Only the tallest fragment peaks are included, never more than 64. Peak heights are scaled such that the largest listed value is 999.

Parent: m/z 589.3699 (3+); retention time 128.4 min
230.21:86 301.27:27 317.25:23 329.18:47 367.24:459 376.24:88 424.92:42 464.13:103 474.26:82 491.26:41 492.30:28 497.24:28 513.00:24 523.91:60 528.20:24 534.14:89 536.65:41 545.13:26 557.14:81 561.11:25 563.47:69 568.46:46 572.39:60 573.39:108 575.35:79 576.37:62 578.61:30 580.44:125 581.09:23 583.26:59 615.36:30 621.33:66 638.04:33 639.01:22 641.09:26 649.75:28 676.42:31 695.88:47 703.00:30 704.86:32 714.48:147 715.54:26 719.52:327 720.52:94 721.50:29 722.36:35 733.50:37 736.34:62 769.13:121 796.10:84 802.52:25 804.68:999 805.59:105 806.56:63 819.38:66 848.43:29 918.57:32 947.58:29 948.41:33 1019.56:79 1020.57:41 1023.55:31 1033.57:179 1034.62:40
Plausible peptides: {"[TMT6plex]-VYEVVVDK[TMT6plex]K[TMT6plex]": "near certain"}
Elemental formula: C74[13C]12H143N14[15N]3O21; Precursor error: -4.5 ppm; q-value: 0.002; From protein: Bleomycin hydrolase (Blmh, P70645); Residues: 419-427; Protein's organism: Rattus norvegicus; Measured neutral mass: 1765.088 Da; Termini: one end was not made by the enzyme; Order not fixed by the main ion series: none
What each peak is: 301.27 [a1], 329.18 [b1], 367.24 [y2^2], 376.24 [y1], 474.26 [y4^2 or b2-18], 523.91 [y5^2], 573.39 [y6^2], 621.33 [b3], 638.04 [y7^2], 695.88 [b8^2], 719.52 [y8^2], 733.50 [y2], 819.38 [b5], 918.57 [b6], 947.58 [y4], 1033.57 [b7], 1034.62 [b7 M+1]

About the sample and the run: Sample from Rattus norvegicus. Enzyme used for proteolysis: trypsin. Fragment spectra were generated by CID and measured on Orbitrap Fusion Lumos. Fragment tolerance: 0.5 m/z.